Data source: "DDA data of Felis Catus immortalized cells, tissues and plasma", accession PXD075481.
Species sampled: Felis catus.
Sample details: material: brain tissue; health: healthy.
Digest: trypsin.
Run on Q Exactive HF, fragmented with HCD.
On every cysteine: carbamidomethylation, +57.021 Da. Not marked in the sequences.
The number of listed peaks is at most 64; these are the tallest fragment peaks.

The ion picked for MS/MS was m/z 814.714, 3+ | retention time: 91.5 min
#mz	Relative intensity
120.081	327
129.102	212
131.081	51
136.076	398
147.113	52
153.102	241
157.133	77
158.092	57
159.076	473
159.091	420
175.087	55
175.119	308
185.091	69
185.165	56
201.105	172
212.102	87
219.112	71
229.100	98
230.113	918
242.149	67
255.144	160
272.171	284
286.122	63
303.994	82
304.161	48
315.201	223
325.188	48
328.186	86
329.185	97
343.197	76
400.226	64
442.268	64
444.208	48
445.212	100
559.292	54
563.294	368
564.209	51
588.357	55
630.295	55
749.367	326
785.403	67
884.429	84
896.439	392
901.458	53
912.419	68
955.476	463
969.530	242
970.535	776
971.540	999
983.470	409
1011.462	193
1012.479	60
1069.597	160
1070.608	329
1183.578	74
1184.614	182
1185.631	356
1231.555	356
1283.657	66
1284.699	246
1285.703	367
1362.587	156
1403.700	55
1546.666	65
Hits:
1) GTWERPGGAAPMGYDFWYQPR (99%)
Matched intensity: 44%
Bonds covered: 13 of 20
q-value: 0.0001
Protein match: Methanethiol oxidase (SELENBP1, A0ABI7Z859)
Observed mass: 2441.120 Da
Residues whose order the peaks leave open: G1-T2, W3-R5, P6-A9, G13-Y14
Peaks accounted for:
mz,ion
175.119,y1 +R
272.171,y2 +P
400.226,y3 +Q
563.294,y4 +Y
749.367,y5 +W
896.439,y6 +F
1011.462,y7 +D
1231.555,y9 +GY
1362.587,y10 +M
159.076,b2 +GT
630.295,b5 +WER
912.419,b9
983.470,b10 +A
1546.666,b15
158.092,y1-17
255.144,y2-17
131.081,a2
884.429,a9
955.476,a10
212.102,internal-PGG
286.122,internal-PMG
564.209,internal-PMGYD
120.081,imm F
136.076,imm Y
159.091,imm W